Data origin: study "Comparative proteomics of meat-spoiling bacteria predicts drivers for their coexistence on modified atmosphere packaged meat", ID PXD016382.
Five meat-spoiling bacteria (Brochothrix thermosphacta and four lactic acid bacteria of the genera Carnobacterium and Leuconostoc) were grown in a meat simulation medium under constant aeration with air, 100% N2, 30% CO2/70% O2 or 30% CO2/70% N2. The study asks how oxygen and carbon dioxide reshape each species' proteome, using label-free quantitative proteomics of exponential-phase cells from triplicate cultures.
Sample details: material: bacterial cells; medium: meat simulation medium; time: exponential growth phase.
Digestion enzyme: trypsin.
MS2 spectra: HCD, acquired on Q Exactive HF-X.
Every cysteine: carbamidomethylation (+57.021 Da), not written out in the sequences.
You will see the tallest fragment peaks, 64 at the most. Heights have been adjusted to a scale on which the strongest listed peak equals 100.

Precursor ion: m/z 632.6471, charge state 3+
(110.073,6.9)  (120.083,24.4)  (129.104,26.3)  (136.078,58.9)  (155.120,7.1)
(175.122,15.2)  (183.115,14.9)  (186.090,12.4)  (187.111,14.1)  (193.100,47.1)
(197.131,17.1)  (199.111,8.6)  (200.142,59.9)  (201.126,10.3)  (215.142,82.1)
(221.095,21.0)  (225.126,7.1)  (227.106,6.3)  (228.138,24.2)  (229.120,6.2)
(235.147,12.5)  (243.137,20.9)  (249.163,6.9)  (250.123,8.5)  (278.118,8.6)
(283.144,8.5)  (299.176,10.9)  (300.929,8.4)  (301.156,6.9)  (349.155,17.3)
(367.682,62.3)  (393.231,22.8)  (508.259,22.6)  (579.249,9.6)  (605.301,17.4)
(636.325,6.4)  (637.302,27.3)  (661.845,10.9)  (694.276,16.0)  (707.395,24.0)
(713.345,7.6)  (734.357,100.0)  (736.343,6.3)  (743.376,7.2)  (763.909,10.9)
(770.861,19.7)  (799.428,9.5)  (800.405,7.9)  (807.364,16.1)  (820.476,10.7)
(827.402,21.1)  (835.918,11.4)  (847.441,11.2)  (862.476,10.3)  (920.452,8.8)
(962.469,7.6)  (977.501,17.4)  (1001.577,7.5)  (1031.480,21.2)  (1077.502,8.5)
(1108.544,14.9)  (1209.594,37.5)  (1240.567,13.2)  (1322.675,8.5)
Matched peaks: 175.122 is y1; 393.231 is y3; 508.259 is y4; 637.302 is y5; 734.357 is y6; 367.682 is y6++; 847.441 is y7; 962.469 is y8; 1077.502 is y9; 1240.567 is y10; 713.345 is y12++; 770.861 is y13++; 827.402 is y14++; 243.137 is b2; 225.126 is b2-H2O; 1031.480 is b9-H2O; 215.142 is a2; 199.111 is internal PE-CO; 201.126 is internal LN(+0.98)-CO; 227.106 is internal PE; 229.120 is internal LN(+0.98); 301.156 is internal N(+0.98)GK; 120.083 is immonium F; 136.078 is immonium Y
Sequences that fit: {"EILN(+0.98)GKYDDLPEDAFR": "99%"}
Error: +13.0 ppm
Explained intensity: 50%
Backbone bonds with an ion: 12 of 15
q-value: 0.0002
Protein match: ATP synthase subunit beta (atpD, A0AAW8R8P2)
Protein positions: 443-458
Species: Carnobacterium divergens
Observed mass: 1894.919 Da